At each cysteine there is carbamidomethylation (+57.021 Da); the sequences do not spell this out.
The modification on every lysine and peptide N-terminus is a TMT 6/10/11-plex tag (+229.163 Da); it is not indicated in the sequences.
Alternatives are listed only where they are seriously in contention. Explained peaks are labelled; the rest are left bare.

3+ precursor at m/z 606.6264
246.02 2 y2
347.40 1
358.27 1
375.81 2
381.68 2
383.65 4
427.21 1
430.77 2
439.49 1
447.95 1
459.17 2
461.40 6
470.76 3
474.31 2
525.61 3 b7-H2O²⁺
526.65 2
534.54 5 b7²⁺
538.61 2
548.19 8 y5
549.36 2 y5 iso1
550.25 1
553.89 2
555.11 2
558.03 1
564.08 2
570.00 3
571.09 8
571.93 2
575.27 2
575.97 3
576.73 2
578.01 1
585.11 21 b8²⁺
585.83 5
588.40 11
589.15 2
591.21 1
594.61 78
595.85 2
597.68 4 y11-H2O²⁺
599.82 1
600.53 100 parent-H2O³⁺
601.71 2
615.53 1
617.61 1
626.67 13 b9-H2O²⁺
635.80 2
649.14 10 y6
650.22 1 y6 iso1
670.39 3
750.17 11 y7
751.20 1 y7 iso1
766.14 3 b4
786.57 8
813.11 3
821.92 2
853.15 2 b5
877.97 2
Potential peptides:
1. QTFCSSQTTSNTAR (99%)
PTMs: only the fixed ones
Formula: C70[13C]4H121N22[15N]O28S
Theoretical neutral mass: 1816.8577 Da
Precursor mass error: -0.2 ppm
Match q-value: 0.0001
Source protein: DNA-directed RNA polymerase III subunit RPC5 (Polr3e, Q9CZT4)
Position in protein: 100-113
Observed mass: 1816.857 Da
Stretches of unproven order: Q1-C4, S6-Q7, S10-T12, A13-R14

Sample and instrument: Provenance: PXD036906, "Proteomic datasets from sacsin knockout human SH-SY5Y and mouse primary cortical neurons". This one is from Mus musculus. Digestion: trypsin. The fragmentation method was CID. Fragment tolerance: 0.5 m/z.